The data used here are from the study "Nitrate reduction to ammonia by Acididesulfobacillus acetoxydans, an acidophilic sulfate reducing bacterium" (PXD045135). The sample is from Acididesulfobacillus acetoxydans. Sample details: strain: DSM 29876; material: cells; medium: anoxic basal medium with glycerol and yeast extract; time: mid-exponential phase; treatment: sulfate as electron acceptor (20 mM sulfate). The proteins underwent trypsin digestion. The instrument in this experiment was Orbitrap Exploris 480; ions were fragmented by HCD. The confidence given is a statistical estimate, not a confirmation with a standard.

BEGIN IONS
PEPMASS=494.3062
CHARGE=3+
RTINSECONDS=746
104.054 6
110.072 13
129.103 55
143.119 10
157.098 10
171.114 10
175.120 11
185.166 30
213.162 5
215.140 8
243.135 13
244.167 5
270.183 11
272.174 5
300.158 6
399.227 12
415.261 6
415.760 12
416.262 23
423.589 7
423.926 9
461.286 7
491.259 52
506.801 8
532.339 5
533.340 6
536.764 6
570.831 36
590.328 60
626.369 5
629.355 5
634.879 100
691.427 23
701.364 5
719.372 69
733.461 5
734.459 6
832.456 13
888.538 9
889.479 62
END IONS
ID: VIKQTIRQELPR
Probability correct: 0.99
Modified residues: none
Formula: C65H117N21O18
Mass error: +5.5 ppm
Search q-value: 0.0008
Protein: Acetyl-coenzyme A carboxylase carboxyl transferase subunit beta (accD, A0A8S0X670)
Location: 248-259
Neutral mass: 1479.897 Da
Stretches of unproven order: T5-L10
Matched peaks: y1 175.120, a2 185.166, b2 213.162, y2 272.174, y10^3+ 423.589, y10^3+ isotope 423.926, y11^3+ 461.286, y8^2+ 506.801, y9^2+ 570.831, y10-17^2+ 626.369, y10^2+ 634.879, y11^2+ 691.427
Probably co-isolated: VGLEVSQTR (2+), giving b2 157.098, b3 270.183, b4 399.227, y4 491.259, y5 590.328, y6 719.372, y7 832.456, y8 889.479